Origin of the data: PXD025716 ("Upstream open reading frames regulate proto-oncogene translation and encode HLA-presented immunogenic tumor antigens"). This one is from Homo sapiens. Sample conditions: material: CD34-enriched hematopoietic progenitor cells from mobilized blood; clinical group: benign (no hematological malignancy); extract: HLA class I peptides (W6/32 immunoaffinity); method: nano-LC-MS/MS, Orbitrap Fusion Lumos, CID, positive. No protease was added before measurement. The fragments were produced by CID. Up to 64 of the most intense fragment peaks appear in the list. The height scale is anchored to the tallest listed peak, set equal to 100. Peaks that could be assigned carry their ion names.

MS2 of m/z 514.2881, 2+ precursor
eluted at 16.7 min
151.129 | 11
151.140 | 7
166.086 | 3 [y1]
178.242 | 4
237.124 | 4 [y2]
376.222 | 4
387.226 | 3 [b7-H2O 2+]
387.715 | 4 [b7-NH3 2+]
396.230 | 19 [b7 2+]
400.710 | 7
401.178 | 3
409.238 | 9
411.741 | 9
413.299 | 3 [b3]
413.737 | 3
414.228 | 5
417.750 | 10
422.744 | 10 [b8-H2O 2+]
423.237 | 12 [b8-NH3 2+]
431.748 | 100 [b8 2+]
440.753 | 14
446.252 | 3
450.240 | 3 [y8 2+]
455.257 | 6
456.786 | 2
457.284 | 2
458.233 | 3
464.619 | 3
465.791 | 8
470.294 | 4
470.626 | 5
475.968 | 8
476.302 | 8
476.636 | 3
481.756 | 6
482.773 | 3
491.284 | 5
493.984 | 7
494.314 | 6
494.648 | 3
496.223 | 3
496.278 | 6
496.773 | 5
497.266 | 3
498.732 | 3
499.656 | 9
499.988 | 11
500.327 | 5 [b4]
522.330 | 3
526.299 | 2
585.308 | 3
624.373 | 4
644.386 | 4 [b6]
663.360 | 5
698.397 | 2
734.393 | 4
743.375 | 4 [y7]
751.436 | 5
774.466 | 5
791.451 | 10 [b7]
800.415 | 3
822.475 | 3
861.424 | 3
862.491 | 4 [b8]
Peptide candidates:
* KRKSSGFAF (99%)
Modified residues: none
Molecular formula: C47H74N14O12
Mass error: +0.6 ppm
Share of listed intensity explained: 43%
Bond coverage: 7 of 8
From protein: E3 ubiquitin-protein ligase TRIM22 (TRIM22, Q8IYM9)
Residues: 380-388